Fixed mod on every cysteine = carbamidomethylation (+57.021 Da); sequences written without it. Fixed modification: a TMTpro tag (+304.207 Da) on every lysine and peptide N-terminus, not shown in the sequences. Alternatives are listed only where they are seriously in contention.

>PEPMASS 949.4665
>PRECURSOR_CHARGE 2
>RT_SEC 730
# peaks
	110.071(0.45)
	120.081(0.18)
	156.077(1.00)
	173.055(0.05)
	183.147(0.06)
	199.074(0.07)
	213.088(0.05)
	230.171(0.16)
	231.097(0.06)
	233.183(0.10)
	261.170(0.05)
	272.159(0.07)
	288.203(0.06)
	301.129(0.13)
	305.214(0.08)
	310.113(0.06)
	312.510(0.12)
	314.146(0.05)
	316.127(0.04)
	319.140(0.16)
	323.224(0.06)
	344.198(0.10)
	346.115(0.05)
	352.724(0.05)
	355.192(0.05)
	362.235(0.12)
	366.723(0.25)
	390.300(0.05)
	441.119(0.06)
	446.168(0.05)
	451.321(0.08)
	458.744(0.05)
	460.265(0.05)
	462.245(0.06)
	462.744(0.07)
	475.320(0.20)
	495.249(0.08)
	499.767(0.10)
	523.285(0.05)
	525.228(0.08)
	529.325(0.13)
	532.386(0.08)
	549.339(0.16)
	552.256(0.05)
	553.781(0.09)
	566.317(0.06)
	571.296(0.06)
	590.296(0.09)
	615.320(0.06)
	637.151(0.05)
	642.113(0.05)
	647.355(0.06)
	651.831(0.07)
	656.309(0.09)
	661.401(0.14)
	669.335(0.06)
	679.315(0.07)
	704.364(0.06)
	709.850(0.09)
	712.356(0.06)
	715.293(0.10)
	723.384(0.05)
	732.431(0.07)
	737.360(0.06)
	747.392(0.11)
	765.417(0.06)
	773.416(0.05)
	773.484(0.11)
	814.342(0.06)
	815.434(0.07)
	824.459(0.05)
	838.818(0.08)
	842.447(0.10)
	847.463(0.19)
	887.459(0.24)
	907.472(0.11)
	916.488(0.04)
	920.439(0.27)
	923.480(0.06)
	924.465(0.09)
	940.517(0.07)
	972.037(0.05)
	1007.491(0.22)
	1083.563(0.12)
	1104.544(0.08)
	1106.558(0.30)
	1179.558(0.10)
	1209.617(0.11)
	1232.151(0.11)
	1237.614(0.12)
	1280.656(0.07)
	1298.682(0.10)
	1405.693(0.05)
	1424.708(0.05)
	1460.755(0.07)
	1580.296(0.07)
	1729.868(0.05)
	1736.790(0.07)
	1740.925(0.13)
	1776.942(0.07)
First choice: GLWADCVMATGLYH
Certainty: almost certain
Modified residues: only the fixed ones; Formula: C79[13C]7H129N19[15N]2O23S2; Bonds covered: 11 of 13; Species: Homo sapiens; Order taken from the database: T10-L12
Fragment assignments:
m/z 156.08: y1
m/z 319.14: y2
m/z 590.30: y5
m/z 362.24: b1
m/z 475.32: b2
m/z 661.40: b3
m/z 732.43: b4
m/z 847.46: b5
m/z 1007.49: b6
m/z 1106.56: b7
m/z 1237.61: b8
m/z 301.13: y2-H2O
m/z 272.16: int. TGL
m/z 446.17: int. ADCV
m/z 110.07: immonium H
m/z 305.21: cleaved tag

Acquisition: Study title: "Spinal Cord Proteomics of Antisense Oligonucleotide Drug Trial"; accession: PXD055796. The sample was sourced from Homo sapiens. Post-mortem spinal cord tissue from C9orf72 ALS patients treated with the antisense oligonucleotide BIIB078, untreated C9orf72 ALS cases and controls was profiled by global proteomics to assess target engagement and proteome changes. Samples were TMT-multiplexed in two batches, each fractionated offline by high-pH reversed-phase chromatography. The sample: run type: fraction series; material: spinal cord tissue; extract: high-pH reversed-phase peptide fraction; fraction: 05. Protein digestion was performed with trypsin. Data were collected with HCD fragmentation on Orbitrap Astral.